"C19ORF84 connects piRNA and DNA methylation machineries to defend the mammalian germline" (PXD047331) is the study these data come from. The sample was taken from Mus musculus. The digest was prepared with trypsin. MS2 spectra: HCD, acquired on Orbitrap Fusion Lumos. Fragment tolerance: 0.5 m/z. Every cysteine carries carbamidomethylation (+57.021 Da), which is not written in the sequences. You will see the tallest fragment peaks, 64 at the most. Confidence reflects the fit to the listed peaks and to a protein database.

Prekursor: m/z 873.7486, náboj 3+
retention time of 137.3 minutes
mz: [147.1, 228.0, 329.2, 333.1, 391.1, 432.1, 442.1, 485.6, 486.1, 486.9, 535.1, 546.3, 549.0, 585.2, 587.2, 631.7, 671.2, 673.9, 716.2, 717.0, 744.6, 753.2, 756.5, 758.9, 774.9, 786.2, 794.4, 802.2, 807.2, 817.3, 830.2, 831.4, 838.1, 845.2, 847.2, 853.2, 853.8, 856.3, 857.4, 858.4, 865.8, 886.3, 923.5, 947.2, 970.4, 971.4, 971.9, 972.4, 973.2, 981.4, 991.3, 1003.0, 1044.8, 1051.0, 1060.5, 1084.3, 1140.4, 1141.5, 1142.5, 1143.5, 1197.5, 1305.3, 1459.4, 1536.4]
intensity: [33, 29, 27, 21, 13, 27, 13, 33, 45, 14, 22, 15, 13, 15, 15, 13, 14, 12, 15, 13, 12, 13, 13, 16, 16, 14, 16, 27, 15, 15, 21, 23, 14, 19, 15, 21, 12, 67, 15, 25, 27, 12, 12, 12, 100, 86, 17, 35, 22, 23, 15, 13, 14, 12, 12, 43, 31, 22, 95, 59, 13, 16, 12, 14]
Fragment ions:
- 802.2: y7
- 970.4: y9
- 486.1: y9^2
- 1140.4: y11
- 830.2: y15^2
- 981.4: y18^2
- 333.1: b3
- 432.1: b4
- 1536.4: b14
- 856.3: y8-NH3
- 923.5: y17-H2O^2
- 971.9: y18-H2O^2
- 886.3: b8-NH3
- 857.4: y8-NH3 13C
- 1141.5: y11 13C
Potential peptides:
- GM[Oxidation]QVINPM[Oxidation]GWDAFGLPAENAAIER (prob. 90%)
Calculated mass: 2618.2257 Da; Precursor mass error: -0.7 ppm; Backbone bonds with an ion: 8 of 23; Organism: Mus musculus; Residues whose order the peaks leave open: G1-Q3, I5-N6, P7-G9, W10-F13, P16-A17, E18-R24